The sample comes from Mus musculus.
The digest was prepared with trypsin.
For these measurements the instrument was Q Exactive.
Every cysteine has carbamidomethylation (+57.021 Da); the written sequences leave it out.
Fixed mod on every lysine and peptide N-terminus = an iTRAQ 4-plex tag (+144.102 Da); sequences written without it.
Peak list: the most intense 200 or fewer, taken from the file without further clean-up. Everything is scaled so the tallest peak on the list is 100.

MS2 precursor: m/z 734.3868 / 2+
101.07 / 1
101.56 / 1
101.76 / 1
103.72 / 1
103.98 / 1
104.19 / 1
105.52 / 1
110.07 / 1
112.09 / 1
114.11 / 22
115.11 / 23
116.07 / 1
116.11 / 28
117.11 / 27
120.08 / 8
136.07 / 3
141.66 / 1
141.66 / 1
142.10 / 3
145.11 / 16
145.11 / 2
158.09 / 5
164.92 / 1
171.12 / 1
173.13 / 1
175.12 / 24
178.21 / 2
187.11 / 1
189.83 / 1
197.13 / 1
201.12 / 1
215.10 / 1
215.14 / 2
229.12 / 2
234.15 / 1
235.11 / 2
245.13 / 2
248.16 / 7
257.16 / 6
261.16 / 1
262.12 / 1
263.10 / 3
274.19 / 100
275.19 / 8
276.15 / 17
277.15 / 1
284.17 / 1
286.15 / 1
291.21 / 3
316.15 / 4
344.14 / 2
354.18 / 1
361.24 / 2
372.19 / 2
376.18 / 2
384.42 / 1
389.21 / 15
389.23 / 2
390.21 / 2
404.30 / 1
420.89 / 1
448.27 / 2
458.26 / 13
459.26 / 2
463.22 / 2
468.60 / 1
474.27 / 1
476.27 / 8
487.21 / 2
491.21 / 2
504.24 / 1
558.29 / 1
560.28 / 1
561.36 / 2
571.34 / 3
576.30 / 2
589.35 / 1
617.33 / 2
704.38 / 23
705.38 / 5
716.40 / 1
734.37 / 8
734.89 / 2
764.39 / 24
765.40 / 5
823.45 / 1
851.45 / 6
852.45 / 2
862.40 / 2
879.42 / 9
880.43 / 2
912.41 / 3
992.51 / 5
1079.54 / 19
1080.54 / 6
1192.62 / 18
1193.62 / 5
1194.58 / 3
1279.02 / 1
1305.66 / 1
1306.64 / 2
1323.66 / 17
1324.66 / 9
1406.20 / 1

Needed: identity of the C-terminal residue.
R, arginine.

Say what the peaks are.
175.12 y1+
274.19 y2+
389.21 y3+
504.24 y4+
617.33 y5+
764.39 y6+
879.42 y7+
992.51 y8+
1192.62 y10+
276.15 b1+
389.23 b2+
476.27 b3+
589.35 b4+
704.38 b5+
851.45 b6+
1194.58 b9+
158.09 y1-NH3+
257.16 y2-NH3+
372.19 y3-NH3+
487.21 y4-NH3+
862.40 y7-NH3+
458.26 b3-H2O+
571.34 b4-H2O+
248.16 a1+
361.24 a2+
448.27 a3+
561.36 a4+
823.45 a6+
173.13 int LS-CO
187.11 int DV-CO
201.12 int LS
215.10 int DV
229.12 int LD
235.11 int DF-CO
261.16 int FL
263.10 int DF
316.15 int SLD
344.14 int LDD
376.18 int LDF
463.22 int SLDF
491.21 int DFLD
112.09 R-NH3 immonium
120.08 F immonium
145.11 tag ion
114.11 reporter ion
115.11 reporter ion
116.11 reporter ion
117.11 reporter ion
275.19 y2+ iso1
277.15 b1+ iso1
390.21 y3+ iso1
459.26 b3-H2O+ iso1
705.38 b5+ iso1
765.40 y6+ iso1
852.45 b6+ iso1
880.43 y7+ iso1
1193.62 y10+ iso1

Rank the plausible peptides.
MLSLDFLDDVR
Posterior probability: 0.99

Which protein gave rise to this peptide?
Signal peptidase complex catalytic subunit SEC11A (Sec11a, Q9R0P6), residues 1 to 11.